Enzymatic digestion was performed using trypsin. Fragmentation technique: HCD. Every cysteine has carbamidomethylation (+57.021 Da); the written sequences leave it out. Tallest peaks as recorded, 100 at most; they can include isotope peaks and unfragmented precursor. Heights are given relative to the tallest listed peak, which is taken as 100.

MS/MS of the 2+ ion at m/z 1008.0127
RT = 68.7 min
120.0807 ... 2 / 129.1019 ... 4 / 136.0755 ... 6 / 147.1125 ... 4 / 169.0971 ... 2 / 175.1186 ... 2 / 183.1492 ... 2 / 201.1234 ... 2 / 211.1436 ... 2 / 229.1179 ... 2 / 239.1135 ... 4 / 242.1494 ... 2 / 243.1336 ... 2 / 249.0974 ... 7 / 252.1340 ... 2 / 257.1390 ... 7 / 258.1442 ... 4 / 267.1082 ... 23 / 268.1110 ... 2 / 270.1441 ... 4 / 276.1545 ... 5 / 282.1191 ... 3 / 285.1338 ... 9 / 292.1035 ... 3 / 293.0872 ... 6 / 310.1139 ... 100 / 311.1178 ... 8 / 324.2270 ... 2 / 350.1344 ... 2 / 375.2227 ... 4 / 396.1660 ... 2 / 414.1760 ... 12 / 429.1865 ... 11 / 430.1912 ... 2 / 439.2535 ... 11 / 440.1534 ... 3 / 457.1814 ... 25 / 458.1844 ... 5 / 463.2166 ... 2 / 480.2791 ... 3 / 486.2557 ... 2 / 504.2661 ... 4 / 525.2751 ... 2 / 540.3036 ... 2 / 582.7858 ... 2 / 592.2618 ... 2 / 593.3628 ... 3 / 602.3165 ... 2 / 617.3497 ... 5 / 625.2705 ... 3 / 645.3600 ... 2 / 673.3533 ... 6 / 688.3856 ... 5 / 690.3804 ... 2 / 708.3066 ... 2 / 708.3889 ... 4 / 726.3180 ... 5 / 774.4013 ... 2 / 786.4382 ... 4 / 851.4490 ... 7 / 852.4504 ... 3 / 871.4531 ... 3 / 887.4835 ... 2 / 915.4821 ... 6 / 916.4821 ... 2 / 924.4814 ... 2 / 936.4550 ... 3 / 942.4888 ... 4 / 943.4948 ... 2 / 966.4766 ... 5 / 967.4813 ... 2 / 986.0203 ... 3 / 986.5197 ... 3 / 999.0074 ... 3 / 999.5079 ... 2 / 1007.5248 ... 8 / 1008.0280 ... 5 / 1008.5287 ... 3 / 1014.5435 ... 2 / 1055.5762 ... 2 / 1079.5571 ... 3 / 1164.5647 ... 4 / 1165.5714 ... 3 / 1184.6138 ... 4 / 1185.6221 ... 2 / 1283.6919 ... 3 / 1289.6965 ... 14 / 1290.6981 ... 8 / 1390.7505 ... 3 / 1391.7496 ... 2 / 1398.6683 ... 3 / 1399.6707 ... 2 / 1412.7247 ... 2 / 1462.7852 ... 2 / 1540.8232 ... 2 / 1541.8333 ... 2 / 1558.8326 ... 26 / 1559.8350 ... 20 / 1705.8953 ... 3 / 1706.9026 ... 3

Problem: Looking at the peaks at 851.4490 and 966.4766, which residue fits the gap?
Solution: The gap comes to 115.0276. The residue that fits is aspartate (D), residue mass 115.0269.

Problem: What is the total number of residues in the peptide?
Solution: Length: 17 residues.

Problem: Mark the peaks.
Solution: 147.1125 -> y(1); 276.1545 -> y(2); 375.2227 -> y(3); 504.2661 -> y(4); 617.3497 -> y(5); 688.3856 -> y(6); 851.4490 -> y(7); 966.4766 -> y(8); 1079.5571 -> y(9); 1289.6965 -> y(11); 1390.7505 -> y(12); 1558.8326 -> y(14); 1705.8953 -> y(15); 310.1139 -> b(2); 457.1814 -> b(3); 625.2705 -> b(5); 726.3180 -> b(6); 936.4550 -> b(8); 525.2751 -> b(9)++; 1164.5647 -> b(10); 582.7858 -> b(10)++; 1398.6683 -> b(12); 129.1019 -> y(1)-H2O; 258.1442 -> y(2)-H2O; 486.2557 -> y(4)-H2O; 1540.8232 -> y(14)-H2O; 292.1035 -> b(2)-H2O; 293.0872 -> b(2)-NH3; 440.1534 -> b(3)-NH3; 708.3066 -> b(6)-H2O; 282.1191 -> a(2); 429.1865 -> a(3); 999.0074 -> p-H2O++; 169.0971 -> int PA; 183.1492 -> int PL-CO; 201.1234 -> int LD-CO; 211.1436 -> int PL; 229.1179 -> int LD; 243.1336 -> int LE; 252.1340 -> int PAT-H2O; 257.1390 -> int HF-CO; 270.1441 -> int PAT; 285.1338 -> int HF; 324.2270 -> int PLL; 350.1344 -> int DYA; 439.2535 -> int PLLD; 463.2166 -> int LDYA; 480.2791 -> int PATPL; 593.3628 -> int PATPLL; 602.3165 -> int PLLDY; 673.3533 -> int PLLDYA; 120.0807 -> immonium F; 136.0755 -> immonium Y; 311.1178 -> b(2) M+1; 430.1912 -> a(3) M+1; 458.1844 -> b(3) M+1; 852.4504 -> y(7) M+1; 967.4813 -> y(8) M+1; 999.5079 -> p-H2O++ M+1; 1165.5714 -> b(10) M+1; 1290.6981 -> y(11) M+1; 1391.7496 -> y(12) M+1; 1399.6707 -> b(12) M+1; 1541.8333 -> y(14)-H2O M+1; 1559.8350 -> y(14) M+1; 1706.9026 -> y(15) M+1

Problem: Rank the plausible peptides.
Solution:
1) [Carbamyl]-Q[Deamidated]HFPATPLLDYALEVEK, probability 0.99

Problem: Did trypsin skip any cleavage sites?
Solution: No, none.